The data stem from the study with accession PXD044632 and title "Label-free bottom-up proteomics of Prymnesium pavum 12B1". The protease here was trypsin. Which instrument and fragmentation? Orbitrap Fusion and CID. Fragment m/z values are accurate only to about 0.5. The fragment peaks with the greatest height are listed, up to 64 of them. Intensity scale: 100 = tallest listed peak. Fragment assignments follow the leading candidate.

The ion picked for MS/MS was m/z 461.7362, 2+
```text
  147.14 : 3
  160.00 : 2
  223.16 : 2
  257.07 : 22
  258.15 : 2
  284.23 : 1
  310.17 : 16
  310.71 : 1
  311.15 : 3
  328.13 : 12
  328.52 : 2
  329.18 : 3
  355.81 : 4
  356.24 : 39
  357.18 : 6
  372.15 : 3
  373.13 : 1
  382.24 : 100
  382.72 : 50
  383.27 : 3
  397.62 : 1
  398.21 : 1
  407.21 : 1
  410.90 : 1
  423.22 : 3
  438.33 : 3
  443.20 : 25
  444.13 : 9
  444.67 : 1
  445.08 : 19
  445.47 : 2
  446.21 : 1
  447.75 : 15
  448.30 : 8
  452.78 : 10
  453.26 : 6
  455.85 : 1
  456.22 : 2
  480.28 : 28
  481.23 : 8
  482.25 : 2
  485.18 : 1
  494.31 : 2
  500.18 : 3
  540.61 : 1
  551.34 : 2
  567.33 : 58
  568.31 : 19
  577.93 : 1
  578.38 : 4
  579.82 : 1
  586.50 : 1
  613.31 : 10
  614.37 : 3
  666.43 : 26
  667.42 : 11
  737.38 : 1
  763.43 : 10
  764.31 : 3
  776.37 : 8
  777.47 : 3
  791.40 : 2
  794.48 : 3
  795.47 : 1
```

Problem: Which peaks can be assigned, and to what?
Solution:
147.14: y1
160.00: b1
257.07: b2
310.17: y2
328.13: a3
356.24: b3
357.18: b3 iso1
382.24: y7²⁺
423.22: y3
443.20: b4
444.13: b4 iso1
452.78: precursor-H2O²⁺
480.28: y4
481.23: y4 iso1
500.18: b5
567.33: y5
568.31: y5 iso1
613.31: b6
614.37: b6 iso1
666.43: y6
667.42: y6 iso1
763.43: y7
764.31: y7 iso1
776.37: b7
777.47: b7 iso1

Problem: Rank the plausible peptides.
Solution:
1) (+27.99)-MPVSGIYK (confidence 0.90)

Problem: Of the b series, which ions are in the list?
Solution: b1, b2, b3, b4, b5, b6 and b7.